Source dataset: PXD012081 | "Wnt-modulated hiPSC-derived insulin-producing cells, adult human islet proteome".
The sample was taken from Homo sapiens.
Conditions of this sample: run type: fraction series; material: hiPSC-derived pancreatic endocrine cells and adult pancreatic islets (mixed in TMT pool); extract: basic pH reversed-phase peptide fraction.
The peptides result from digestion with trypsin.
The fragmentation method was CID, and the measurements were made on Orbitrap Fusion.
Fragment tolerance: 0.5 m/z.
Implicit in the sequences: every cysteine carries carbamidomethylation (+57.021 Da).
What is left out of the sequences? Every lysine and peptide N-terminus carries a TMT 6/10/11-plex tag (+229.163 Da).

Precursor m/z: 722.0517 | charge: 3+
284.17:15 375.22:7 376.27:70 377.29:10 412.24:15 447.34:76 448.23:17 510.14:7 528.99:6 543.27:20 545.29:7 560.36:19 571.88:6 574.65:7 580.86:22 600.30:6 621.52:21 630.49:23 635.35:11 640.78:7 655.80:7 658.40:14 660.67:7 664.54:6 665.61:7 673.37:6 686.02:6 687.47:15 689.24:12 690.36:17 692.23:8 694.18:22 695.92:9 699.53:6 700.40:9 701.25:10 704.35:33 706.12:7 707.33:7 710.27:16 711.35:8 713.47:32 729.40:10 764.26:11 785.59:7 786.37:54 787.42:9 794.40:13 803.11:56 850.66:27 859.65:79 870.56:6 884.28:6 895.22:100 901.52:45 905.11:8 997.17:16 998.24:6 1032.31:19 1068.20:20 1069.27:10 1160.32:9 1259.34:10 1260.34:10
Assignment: QLEESQDSLSEELAK
Match confidence: confident, 99%
Monoisotopic mass: 2163.1313 Da
Precursor mass error: +0.9 ppm
Share of listed intensity explained: 47%
Bonds covered: 8 of 14
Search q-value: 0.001
Organism: Homo sapiens
Neutral mass: 2163.133 Da
Order not shown by the fragments: Q1-E3, S5-S8, S10-E11
Ions assigned:
376.27  y1
377.29  y1 M+1
447.34  y2
448.23  y2 M+1
510.14  y7(2+)
543.27  y3-NH3
560.36  y3
600.30  b3
621.52  b9-H2O(2+)
630.49  b9(2+)
689.24  y4
729.40  b4
803.11  b12(2+)
850.66  b13-H2O(2+)
859.65  b13(2+)
895.22  b14(2+)